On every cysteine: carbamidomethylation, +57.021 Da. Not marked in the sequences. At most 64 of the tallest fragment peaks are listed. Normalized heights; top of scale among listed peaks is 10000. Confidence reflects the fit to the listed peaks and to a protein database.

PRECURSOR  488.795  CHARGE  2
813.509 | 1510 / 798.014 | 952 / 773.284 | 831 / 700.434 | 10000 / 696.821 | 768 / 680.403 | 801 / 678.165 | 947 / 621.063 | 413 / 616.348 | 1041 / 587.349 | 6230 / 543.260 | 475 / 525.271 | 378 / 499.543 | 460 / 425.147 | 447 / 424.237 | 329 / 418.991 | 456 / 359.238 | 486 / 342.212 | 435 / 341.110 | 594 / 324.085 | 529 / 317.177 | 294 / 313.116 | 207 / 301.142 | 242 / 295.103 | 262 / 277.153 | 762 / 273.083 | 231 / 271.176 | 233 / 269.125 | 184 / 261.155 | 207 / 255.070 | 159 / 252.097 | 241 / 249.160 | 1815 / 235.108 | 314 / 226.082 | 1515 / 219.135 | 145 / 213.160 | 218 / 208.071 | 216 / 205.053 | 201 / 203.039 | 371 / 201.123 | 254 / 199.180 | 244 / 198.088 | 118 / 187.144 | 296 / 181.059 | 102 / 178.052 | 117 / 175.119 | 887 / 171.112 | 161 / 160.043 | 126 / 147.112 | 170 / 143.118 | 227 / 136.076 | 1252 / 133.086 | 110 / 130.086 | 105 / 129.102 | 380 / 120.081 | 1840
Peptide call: YLIVEALR (confidence 98%)
Elemental formula: C46H77N11O12; Theoretical neutral mass: 975.5753 Da; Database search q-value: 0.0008; Observed mass: 975.575 Da; Order not fixed by the main ion series: V4-E5, A6-L7
Labelled peaks:
136.076 imm. Y
175.119 y1+
213.160 IV internal
249.160 a2+
271.176 y2-NH3+
277.153 b2+
342.212 y3-NH3+
359.238 y3+
587.349 y5+
700.434 y6+
813.509 y7+

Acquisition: Organism: Chlamydomonas reinhardtii. The sample: material: cells, membrane-enriched pellet; treatment: UV-B; time: 16 h; medium: High Salt Medium. The protein sample was treated with trypsin for digestion. What were the spectra measured on? Q Exactive HF.